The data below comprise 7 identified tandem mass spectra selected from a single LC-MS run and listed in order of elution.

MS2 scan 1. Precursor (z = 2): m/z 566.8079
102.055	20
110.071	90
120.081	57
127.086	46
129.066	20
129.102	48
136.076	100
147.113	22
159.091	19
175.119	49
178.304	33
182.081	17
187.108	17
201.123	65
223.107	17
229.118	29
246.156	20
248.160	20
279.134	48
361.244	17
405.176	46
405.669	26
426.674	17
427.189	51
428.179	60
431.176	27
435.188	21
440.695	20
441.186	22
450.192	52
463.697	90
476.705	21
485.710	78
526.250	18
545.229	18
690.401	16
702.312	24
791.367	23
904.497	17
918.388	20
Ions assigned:
ion	m/z
y1	147.11
y2	248.16
y3	361.24
y6	690.40
y8	904.50
b2	229.12
y1-H2O	129.10
a2	201.12
imm(E)	102.06
Proposed peptide: VEDVDTLITK (90%)
Modified residues: none; Backbone bonds with an ion: 5 of 9; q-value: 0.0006; Order not shown by the fragments: V1-E2, D3-V4, D5-L7

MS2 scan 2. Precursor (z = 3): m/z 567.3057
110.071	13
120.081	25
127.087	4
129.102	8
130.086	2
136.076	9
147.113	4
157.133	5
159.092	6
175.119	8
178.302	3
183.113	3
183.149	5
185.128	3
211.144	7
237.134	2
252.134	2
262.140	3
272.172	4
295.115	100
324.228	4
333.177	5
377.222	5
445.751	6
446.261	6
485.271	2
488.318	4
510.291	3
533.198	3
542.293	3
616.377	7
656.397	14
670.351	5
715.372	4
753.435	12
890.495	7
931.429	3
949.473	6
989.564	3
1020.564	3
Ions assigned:
ion	m/z
y1	147.11
y2	262.14
y3	333.18
y4	446.26
y6	656.40
b5	485.27
b6	542.29
b7	670.35
b9	931.43
y1-H2O	129.10
y1-NH3	130.09
Proposed peptide: KEGGLGQM(+15.99)NIPLLADK (90%)
Modified residues: oxidation on M8; Backbone bonds with an ion: 9 of 15; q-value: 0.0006; Protein match: thioredoxin-dependent peroxiredoxin (O3P69_005611, C1KC72); Order not shown by the fragments: K1-L5, M8-N9, P11-L12

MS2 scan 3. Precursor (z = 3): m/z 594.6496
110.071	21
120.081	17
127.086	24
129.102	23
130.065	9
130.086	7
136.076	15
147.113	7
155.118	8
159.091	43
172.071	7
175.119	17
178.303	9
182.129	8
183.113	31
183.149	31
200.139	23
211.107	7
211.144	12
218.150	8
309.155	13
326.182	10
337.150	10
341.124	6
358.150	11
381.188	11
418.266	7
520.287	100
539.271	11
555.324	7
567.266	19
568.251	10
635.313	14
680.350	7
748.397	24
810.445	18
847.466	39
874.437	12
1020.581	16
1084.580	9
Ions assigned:
ion	m/z
y1	147.11
y2	218.15
y4	418.27
y5	555.32
y8	874.44
y10	1084.58
y1-H2O	129.10
y1-NH3	130.09
y8-CH4SO	810.45
y10-CH4SO	1020.58
b2-NH3	211.11
b4-H2O	381.19
b5-H2O	567.27
b5-NH3	568.25
b6-H2O	680.35
a2	200.14
GNW internal	358.15
imm(H)	110.07
imm(W)	159.09
Proposed peptide: QVGNWLPITAM(+15.99)HTVAK (90%)
Modified residues: oxidation on M11; Backbone bonds with an ion: 6 of 15; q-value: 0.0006; Protein match: Uncharacterized protein (O3P69_019454, A0AAW0SVY5); Order not shown by the fragments: Q1-L6, P7-I8, T9-M11, T13-V14

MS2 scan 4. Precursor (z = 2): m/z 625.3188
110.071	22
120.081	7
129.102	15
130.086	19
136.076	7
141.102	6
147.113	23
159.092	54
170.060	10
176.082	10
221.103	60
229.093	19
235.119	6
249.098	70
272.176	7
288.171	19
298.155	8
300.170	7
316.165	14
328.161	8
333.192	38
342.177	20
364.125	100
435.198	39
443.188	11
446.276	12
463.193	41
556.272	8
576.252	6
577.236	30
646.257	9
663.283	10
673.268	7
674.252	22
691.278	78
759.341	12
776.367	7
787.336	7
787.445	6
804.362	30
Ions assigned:
ion	m/z
y1	147.11
y2	333.19
y3	446.28
y6	787.45
b2	249.10
b3	364.13
b4	463.19
b5	577.24
b6	691.28
b7	804.36
y1-H2O	129.10
y1-NH3	130.09
y2-NH3	316.17
b6-H2O	673.27
b6-NH3	674.25
b7-NH3	787.34
a2	221.10
a4	435.20
a6	663.28
a7	776.37
NN internal	229.09
LW-CO internal	272.18
LW internal	300.17
VNN internal	328.16
NNI internal	342.18
DVNN internal	443.19
imm(H)	110.07
imm(W)	159.09
Proposed peptide: (-17.03)-QHDVNNILWK (99%)
Modified residues: cyclisation to pyroglutamate on the N-terminus; Backbone bonds with an ion: 8 of 9; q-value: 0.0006; Protein match: Tyrosinase copper-binding domain-containing protein (O3P69_015072, A0AAW0T4A0); Order not shown by the fragments: Q1-H2

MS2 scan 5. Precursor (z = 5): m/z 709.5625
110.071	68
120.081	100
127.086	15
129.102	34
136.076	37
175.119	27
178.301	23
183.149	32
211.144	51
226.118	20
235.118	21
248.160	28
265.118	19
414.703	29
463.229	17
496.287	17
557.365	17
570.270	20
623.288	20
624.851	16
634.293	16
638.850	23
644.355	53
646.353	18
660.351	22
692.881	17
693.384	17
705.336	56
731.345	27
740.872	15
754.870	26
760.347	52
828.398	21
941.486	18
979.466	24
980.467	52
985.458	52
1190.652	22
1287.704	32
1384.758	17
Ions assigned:
ion	m/z
y2	248.16
y5	557.37
y12	1190.65
y13	1287.70
y13^2	644.36
y14	1384.76
y14^2	692.88
b8	623.29
b9	760.35
b11	985.46
b13^2	570.27
b17^2	705.34
b18^2	754.87
y1-H2O	129.10
PL-CO internal	183.15
PL internal	211.14
PQ internal	226.12
HP internal	235.12
imm(H)	110.07
imm(F)	120.08
y14^2 isotope	693.38
Proposed peptide: GSGGGGHIHPQPGVGGGVVGGGSFFPPPVGHGGEPLVTK (90%)
Modified residues: none; Backbone bonds with an ion: 11 of 38; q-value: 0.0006; Protein match: C-type lectin domain-containing protein (O3P69_014646, A0AAW0TXA8); Order not shown by the fragments: G1-I8, P10-Q11, P12-G13, V14-G17, V19-F25, P28-E34, P35-V37, T38-K39

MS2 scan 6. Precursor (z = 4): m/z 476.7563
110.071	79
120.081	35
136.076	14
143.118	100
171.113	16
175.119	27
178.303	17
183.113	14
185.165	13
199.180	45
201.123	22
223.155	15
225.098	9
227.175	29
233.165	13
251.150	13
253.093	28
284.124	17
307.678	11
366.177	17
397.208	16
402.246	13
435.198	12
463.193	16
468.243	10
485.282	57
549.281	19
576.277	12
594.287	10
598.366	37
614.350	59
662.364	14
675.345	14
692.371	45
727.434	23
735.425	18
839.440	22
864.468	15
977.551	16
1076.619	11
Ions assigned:
ion	m/z
y1	175.12
y3	402.25
y4	549.28
y5	662.36
b2	171.11
y4-CH4SO	485.28
y5-CH4SO	598.37
y6-CH4SO	735.43
y7-CH4SO	864.47
y8-CH4SO	977.55
y9-CH4SO	1076.62
a2	143.12
DHL internal	366.18
imm(H)	110.07
Proposed peptide: GLEVDHLVIEHIM(+15.99)VQR (90%)
Modified residues: oxidation on M13; Backbone bonds with an ion: 5 of 15; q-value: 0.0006; Protein match: Large ribosomal subunit protein uL22 (O3P69_003831, A0AAW0UDI0); Order not shown by the fragments: G1-L2, E3-H11, V14-Q15

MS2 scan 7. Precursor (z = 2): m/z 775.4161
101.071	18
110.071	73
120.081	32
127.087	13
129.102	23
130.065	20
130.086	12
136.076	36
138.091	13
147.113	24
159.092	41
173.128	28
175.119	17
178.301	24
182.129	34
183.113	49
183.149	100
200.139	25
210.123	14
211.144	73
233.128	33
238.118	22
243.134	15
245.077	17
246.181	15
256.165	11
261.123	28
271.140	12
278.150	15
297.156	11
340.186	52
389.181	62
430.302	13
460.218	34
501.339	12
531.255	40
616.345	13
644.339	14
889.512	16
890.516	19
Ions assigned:
ion	m/z
y1	147.11
y2	246.18
y4	430.30
y5	501.34
y8	889.51
y1-H2O	129.10
y1-NH3	130.09
b3-H2O	238.12
imm(Q)	101.07
imm(Y)	136.08
Proposed peptide: ASPLEYPYQAALVK (90%)
Modified residues: none; Backbone bonds with an ion: 5 of 13; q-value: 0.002; Protein match: Peptidase S1 domain-containing protein (O3P69_014856, A0AAW0TZH5); Order not shown by the fragments: A1-Y6, P7-Q9, A11-L12

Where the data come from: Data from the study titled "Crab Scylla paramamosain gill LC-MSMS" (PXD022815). The specimen is from Scylla paramamosain. Label-free proteomics of mud crab gills to study responses to low (5 ppt) and high (33 ppt) salinity compared with 25 ppt control, after 6 hours and 10 days of exposure. Three individuals per group were sampled. The peptides come from proteins digested with trypsin. Measured on Orbitrap Fusion Lumos (HCD).